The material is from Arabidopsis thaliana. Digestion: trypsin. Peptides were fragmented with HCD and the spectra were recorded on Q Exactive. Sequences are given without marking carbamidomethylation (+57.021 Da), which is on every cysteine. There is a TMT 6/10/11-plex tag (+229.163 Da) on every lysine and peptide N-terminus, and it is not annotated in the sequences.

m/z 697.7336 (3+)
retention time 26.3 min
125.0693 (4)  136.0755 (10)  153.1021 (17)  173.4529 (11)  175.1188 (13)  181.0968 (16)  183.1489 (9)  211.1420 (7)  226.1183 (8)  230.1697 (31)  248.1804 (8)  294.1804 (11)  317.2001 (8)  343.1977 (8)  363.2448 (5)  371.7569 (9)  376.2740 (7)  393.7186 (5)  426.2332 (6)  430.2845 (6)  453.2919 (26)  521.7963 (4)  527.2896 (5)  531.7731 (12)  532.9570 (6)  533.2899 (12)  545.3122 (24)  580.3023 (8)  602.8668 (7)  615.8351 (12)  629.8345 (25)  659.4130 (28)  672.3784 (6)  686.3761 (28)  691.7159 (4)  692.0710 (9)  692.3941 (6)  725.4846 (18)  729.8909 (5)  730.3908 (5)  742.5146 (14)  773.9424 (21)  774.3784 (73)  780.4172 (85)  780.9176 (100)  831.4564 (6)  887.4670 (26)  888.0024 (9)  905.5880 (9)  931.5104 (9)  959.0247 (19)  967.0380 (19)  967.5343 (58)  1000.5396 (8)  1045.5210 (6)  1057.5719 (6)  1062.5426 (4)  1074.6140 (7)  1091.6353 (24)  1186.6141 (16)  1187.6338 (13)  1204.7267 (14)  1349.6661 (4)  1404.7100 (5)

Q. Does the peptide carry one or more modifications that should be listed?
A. None to report.

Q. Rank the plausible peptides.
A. SIDNDILGEYPIKR
ID confidence: 99%

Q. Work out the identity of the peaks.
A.
| m/z | ion |
|---|---|
| 136.0755 | imm. Y |
| 175.1188 | y1 |
| 183.1489 | internal PI-CO |
| 211.1420 | internal PI |
| 230.1697 | cleaved tag |
| 317.2001 | b1 |
| 363.2448 | y4-NH3++ |
| 371.7569 | y4++ |
| 430.2845 | b2 |
| 453.2919 | y5++ |
| 545.3122 | b3 |
| 602.8668 | y8++ |
| 659.4130 | y9++ |
| 725.4846 | y4-NH3 |
| 742.5146 | y4 |
| 773.9424 | y11++ |
| 774.3784 | b5 |
| 831.4564 | y12++ |
| 887.4670 | b6 |
| 888.0024 | y13++ |
| 905.5880 | y5 |
| 959.0247 | b13++ |
| 1000.5396 | b7 |
| 1057.5719 | b8 |
| 1074.6140 | y7-NH3 |
| 1091.6353 | y7 |
| 1186.6141 | b9 |
| 1204.7267 | y8 |
| 1349.6661 | b10 |

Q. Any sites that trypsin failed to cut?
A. Missed cleavages: 1; C-terminal to K13.

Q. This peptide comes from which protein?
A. Protein LUTEIN DEFICIENT 5, chloroplastic (CYP97A3, Q93VK5), residues 448 to 461; it is shared, with other genes numbering 1.